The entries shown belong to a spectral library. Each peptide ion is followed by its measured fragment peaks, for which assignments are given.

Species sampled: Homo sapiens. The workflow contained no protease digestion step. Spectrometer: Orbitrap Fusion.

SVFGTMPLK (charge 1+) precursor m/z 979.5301
147.11 14 y1
150.20 1
159.11 7 a2
173.44 12
173.45 2
183.15 21 PL-CO internal
187.11 7 b2
195.62 1
197.13 2
201.11 1
205.10 5 FG internal
206.06 1
211.14 20 PL internal
212.52 1
222.12 3
222.37 1
223.59 1
225.12 5
233.10 1 TM internal
242.19 1 y2-H2O
260.14 2
260.20 18 y2
262.12 2
272.11 2 GTM-H2O internal
278.15 2
278.89 1
280.46 1
288.13 26 FGT-H2O internal
290.12 2 GTM internal
300.14 2
305.16 5
306.14 19 FGT internal
315.91 1
315.95 2
315.97 2
315.99 2
316.16 5
334.18 9 b3
339.24 5 y3-H2O
342.18 9 MPL internal
343.18 3
357.16 3
357.25 100 y3
372.19 3
373.19 2 b4-H2O
391.20 5 b4
410.31 1
419.18 3
420.68 2
429.21 4
439.20 3
446.24 9
456.22 12
464.25 6 a5
470.28 2 y4-H2O
474.24 25 b5-H2O
488.29 30 y4
492.24 10 b5
512.25 9
529.28 8
530.26 2
587.27 4
589.34 2 y5
605.28 6 b6-H2O
623.28 2 b6
646.36 14 y6
664.33 2
793.43 15 y7
925.49 2
Estimated confidence: 99%

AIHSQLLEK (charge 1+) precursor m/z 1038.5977
162.92 3
173.44 73
175.99 5
183.62 4
191.63 4
212.61 4
216.10 11 SQ internal
225.10 11 HS internal
269.58 4
276.15 5 y2
304.18 16
313.21 6
313.27 8
313.32 6
313.33 5
322.19 43 b3
329.18 19 SQL internal
353.16 11 HSQ internal
409.22 24 b4
417.05 6
417.09 8
417.12 8
426.25 19
466.24 19 IHSQ internal
507.17 6
507.72 6
509.28 9 a5
519.27 45 b5-H2O
537.28 76 b5
579.33 19
604.36 6
607.32 11
622.37 21 a6
632.35 11 b6-H2O
650.36 100 b6
692.31 9
708.37 10
717.42 29 y6
763.44 30 b7
854.47 28 y7
870.11 11
870.23 12
914.86 8
974.54 9
Estimated confidence: 99%